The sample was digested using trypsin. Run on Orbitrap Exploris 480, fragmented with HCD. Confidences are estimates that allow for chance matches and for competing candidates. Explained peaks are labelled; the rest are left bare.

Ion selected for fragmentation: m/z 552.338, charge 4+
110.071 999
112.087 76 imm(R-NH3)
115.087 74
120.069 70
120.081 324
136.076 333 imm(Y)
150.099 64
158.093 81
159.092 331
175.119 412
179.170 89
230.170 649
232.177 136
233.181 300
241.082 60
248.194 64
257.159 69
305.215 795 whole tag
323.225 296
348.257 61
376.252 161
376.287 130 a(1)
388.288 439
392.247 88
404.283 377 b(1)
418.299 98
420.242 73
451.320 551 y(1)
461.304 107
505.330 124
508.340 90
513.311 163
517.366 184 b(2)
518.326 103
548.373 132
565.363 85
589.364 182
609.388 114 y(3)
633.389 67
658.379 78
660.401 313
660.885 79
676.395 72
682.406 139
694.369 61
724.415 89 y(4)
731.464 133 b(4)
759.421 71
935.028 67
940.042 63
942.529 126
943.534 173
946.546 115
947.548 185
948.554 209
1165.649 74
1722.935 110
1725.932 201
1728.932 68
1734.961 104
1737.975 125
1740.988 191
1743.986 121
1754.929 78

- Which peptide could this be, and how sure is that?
  #1 (+304.21)-VIVDK(+304.21)YRDGTK(+304.21)	0.99

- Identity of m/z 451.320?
  The ion y(1) gives the peak at m/z 451.320; it corresponds to the last residue (K), charge 1+.

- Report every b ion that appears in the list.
  b1, b2 and b4.